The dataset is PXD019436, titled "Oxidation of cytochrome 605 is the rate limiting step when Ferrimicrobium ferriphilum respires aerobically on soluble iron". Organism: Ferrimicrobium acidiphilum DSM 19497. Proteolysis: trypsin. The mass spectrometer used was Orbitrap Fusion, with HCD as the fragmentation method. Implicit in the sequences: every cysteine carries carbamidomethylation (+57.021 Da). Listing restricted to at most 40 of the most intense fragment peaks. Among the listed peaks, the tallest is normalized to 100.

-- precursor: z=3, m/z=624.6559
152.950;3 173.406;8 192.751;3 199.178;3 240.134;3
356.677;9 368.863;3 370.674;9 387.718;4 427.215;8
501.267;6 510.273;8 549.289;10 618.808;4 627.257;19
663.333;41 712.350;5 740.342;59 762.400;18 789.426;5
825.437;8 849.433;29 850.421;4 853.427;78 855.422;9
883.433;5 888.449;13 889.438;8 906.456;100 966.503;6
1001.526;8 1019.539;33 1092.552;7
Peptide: IHNM(ox)DLLLGSVNSDLSK
Assignment confidence: 99%
Also possible: none
Modifications: oxidation on M4
Elemental formula: C79H134N22O28S
Monoisotopic mass: 1870.9459 Da
Error: +0.0 ppm
Matched intensity: 87%
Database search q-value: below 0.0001
Organism: Ferrimicrobium acidiphilum
Order not shown by the fragments: I1-D5, S13-K17
Fragment assignments: 370.67 -> b6++; 427.22 -> b7++; 501.27 -> y10-H2O++; 510.27 -> y10++; 549.29 -> y5; 627.26 -> b5; 663.33 -> y6; 712.35 -> a6; 740.34 -> b6; 762.40 -> y7; 789.43 -> b7-CH4SO; 825.44 -> a7; 849.43 -> y8; 853.43 -> b7; 888.45 -> y9-H2O; 906.46 -> y9; 966.50 -> b8; 1001.53 -> y10-H2O; 1019.54 -> y10; 1092.55 -> b10-H2O